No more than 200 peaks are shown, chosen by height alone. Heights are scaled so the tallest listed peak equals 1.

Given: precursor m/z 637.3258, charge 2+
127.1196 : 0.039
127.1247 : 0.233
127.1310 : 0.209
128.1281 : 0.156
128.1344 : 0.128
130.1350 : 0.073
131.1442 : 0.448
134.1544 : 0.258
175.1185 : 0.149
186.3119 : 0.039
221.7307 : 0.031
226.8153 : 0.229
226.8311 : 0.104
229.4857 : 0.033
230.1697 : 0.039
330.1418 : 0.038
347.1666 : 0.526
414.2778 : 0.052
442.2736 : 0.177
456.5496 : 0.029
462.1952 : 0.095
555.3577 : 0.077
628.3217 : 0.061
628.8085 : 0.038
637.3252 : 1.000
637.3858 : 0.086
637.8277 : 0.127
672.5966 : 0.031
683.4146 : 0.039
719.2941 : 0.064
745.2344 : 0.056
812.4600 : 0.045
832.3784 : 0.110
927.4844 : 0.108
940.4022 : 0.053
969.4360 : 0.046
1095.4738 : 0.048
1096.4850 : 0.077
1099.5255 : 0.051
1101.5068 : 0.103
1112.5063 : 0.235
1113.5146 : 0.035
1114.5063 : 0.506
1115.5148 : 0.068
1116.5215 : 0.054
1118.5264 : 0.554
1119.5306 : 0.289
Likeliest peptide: [TMTpro]-HLQEN[Deamidated]GDR
How sure: confident, 99%
Explained intensity: 61%
Bonds covered: 6 of 7
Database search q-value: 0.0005
Order not fixed by the main ion series: G6-D7
Matched peaks: 175.1185 = y1, 347.1666 = y3, 462.1952 = y4, 719.2941 = y6, 832.3784 = y7, 442.2736 = b1, 555.3577 = b2, 683.4146 = b3, 812.4600 = b4, 927.4844 = b5, 1099.5255 = b7, 330.1418 = y3-NH3, 414.2778 = a1, 628.3217 = p-H2O²⁺, 628.8085 = p-NH3²⁺, 637.3252 = p²⁺, 127.1196 = reporter ion, 127.1247 = reporter ion, 127.1310 = reporter ion, 128.1281 = reporter ion, 128.1344 = reporter ion, 130.1350 = reporter ion, 131.1442 = reporter ion, 134.1544 = reporter ion, 637.8277 = p²⁺ iso1

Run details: Proteolysis was carried out with trypsin. Data were collected on Orbitrap Fusion Lumos.